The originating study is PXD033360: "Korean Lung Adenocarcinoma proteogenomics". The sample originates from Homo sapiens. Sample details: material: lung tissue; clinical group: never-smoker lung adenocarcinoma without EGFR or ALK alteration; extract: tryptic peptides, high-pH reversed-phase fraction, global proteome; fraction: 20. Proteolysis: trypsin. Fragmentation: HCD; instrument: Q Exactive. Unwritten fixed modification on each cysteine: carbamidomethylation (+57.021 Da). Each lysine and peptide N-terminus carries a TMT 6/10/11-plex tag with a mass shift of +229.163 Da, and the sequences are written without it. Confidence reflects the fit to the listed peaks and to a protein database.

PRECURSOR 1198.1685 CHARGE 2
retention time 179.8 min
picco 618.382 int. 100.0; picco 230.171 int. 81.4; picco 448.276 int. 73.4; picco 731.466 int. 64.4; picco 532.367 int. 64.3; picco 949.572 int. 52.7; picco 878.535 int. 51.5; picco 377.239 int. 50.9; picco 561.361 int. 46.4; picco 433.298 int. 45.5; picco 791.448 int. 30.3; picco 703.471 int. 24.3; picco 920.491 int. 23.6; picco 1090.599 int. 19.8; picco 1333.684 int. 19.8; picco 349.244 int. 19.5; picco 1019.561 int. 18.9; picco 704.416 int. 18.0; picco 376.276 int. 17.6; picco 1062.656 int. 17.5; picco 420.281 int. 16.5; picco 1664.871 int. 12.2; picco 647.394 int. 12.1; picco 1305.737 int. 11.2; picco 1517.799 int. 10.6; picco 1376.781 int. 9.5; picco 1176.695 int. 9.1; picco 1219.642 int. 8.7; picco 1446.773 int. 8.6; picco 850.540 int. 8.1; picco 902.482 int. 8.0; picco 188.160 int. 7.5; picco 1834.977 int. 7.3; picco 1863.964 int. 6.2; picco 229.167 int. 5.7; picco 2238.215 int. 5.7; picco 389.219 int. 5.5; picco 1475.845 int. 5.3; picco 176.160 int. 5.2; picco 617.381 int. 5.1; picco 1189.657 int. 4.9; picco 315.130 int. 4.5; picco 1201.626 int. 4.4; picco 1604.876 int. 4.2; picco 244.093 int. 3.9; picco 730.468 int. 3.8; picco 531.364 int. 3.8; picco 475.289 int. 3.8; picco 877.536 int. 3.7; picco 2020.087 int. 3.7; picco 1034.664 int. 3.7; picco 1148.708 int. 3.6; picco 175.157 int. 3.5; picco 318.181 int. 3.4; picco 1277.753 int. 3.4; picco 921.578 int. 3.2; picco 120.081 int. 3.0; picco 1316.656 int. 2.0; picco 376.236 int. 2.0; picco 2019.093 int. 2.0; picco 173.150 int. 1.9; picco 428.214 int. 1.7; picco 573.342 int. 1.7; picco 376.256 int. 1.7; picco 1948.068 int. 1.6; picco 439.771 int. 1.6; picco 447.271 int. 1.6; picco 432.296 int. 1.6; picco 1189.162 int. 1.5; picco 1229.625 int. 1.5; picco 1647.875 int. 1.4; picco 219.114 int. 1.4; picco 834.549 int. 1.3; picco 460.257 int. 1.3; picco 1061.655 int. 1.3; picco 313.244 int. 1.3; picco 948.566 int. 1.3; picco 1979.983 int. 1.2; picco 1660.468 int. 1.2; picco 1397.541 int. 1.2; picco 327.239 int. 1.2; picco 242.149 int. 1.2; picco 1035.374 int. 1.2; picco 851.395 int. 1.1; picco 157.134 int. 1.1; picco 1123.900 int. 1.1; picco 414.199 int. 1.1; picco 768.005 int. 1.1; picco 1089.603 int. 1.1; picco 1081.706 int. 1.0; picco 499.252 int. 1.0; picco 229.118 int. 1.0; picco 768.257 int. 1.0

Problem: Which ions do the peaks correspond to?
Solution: 376.276 [y(1)], 433.298 [y(2)], 532.367 [y(3)], 647.394 [y(4)], 704.416 [y(5)], 791.448 [y(6)], 920.491 [y(7)], 1019.561 [y(8)], 1090.599 [y(9)], 1219.642 [y(10)], 1333.684 [y(11)], 1446.773 [y(12)], 1517.799 [y(13)], 1664.871 [y(14)], 1834.977 [y(16)], 1948.068 [y(17)], 2019.093 [y(18)], 377.239 [b(1)], 448.276 [b(2)], 561.361 [b(3)], 618.382 [b(4)], 731.466 [b(5)], 878.535 [b(6)], 949.572 [b(7)], 1062.656 [b(8)], 1176.695 [b(9)], 1305.737 [b(10)], 1376.781 [b(11)], 1475.845 [b(12)], 1863.964 [b(16)], 902.482 [y(7)-H2O], 1201.626 [y(10)-H2O], 1316.656 [y(11)-NH3], 349.244 [a(1)], 420.281 [a(2)], 703.471 [a(5)], 850.540 [a(6)], 921.578 [a(7)], 1034.664 [a(8)], 1148.708 [a(9)], 1277.753 [a(10)], 1189.162 [prec-H2O(2+)], 1189.657 [prec-NH3(2+)], 219.114 [internal-FA], 229.118 [internal-VE], 242.149 [internal-ALG], 244.093 [internal-NE], 315.130 [internal-NEA], 318.181 [internal-GIF], 389.219 [internal-GIFA], 414.199 [internal-NEAV], 428.214 [internal-AINE], 120.081 [immonium F], 230.171 [intact tag], 2020.087 [y(18) M+1]

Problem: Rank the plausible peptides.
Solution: FALGIFAINEAVESGDVGK - high

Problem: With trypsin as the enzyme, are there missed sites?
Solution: None.

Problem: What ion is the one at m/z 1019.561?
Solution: m/z: 1019.561 | Ion: y(8) | Description: the last 8 residues (VESGDVGK), charge 1+

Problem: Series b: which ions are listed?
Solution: b1, b2, b3, b4, b5, b6, b7, b8, b9, b10, b11, b12 and b16.

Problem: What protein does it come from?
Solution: Ras GTPase-activating-like protein IQGAP1 (IQGAP1, P46940), residues 623 to 641.